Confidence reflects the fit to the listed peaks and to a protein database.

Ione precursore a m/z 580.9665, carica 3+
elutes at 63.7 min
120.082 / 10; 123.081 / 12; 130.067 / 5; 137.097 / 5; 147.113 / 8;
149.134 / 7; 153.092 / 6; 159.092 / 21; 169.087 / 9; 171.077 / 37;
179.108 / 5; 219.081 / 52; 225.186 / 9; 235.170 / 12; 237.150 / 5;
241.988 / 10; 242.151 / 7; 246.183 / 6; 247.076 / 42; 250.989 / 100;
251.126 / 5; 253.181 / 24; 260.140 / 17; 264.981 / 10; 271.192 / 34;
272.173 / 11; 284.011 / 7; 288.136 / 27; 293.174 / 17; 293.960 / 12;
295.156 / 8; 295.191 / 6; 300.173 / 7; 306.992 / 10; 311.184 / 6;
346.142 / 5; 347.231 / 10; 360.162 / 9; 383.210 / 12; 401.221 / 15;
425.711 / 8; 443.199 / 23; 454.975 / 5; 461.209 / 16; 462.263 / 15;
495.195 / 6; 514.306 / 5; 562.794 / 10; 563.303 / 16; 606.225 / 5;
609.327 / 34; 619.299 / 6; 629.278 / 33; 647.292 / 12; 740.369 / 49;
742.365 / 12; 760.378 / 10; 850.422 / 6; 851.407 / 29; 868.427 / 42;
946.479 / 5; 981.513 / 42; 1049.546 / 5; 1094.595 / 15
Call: DMITWILQMFDTVK
Match confidence: 0.99
PTMs: none
Formula: C80H125N17O22S2
Mass error: +8.6 ppm
Matched intensity: 58%
Bonds covered: 12 of 13
Species: Homo sapiens
Measured neutral mass: 1739.878 Da
Order taken from the database: D1-M2
Annotation: 219.081 a2, 740.369 y6, 247.076 b2, 868.427 y7, 981.513 y8, 609.327 y5, 629.278 b5-H2O, 851.407 y7-NH3, 288.136 internal TW, 443.199 b4-H2O, 159.092 imm(W), 260.140 internal TW-CO, 461.209 b4, 462.263 y4, 401.221 internal ITW, 1094.595 y9, 742.365 b6-H2O, 647.292 b5, 383.210 internal ITW-H2O, 347.231 y3, 760.378 b6, 120.082 imm(F), 360.162 b3, 147.113 y1, 425.711 y7-H2O++, 242.151 internal LQ, 300.173 internal WI, 495.195 internal MFDT, 246.183 y2, 850.422 y7-H2O, 514.306 internal ITWI

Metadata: This sample is of Homo sapiens origin. For digestion, trypsin was used. MS/MS fragmentation: HCD.